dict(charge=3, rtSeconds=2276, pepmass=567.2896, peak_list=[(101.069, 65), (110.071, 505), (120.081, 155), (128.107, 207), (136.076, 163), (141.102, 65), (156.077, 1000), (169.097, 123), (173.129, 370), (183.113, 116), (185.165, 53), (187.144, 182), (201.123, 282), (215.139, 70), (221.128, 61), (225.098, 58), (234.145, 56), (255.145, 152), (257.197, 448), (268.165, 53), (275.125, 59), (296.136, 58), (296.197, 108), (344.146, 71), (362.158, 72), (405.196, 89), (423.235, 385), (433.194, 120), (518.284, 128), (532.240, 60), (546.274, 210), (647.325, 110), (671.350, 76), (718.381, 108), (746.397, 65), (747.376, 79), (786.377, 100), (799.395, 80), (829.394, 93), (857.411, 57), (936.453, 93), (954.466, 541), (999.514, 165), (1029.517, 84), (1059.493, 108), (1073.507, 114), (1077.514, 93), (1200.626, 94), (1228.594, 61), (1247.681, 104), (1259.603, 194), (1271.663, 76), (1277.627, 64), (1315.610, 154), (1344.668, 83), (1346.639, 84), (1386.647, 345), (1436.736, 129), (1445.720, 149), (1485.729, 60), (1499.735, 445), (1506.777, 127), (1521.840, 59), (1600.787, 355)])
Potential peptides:
1. VTLASHHPADFTPAVH (confident)
PTMs: none
Order not fixed by the main ion series: F11-T12, P13-A14
Fragment assignments: 110.071 immonium H | 120.081 immonium F | 141.102 PA-CO internal | 156.077 y1 | 169.097 PA internal | 173.129 a2 | 183.113 b2-H2O | 187.144 TL-CO internal | 201.123 b2 | 215.139 TL internal | 225.098 SH internal | 255.145 y2 | 268.165 PAV internal | 275.125 HH internal | 296.136 ASH internal | 296.197 b3-H2O | 344.146 SHH-H2O internal | 362.158 SHH internal | 423.235 y4 | 433.194 ASHH internal | 532.240 PADFT internal | 671.350 y6 | 746.397 b7 | 786.377 y7 | 857.411 y8 | 936.453 y9-H2O | 954.466 y9 | 1029.517 b10 | 1073.507 y10-H2O | 1228.594 y11 | 1259.603 b12-H2O | 1277.627 b12 | 1315.610 y12 | 1386.647 y13 | 1445.720 b14 | 1499.735 y14 | 1600.787 y15

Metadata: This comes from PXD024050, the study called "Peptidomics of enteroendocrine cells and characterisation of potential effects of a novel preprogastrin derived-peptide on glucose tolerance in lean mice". The sample was sourced from Mus musculus. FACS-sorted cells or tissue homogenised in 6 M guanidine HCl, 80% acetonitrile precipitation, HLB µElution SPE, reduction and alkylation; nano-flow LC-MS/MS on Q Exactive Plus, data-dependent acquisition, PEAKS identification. Keep in mind that nobody digested this sample with a protease before measuring it.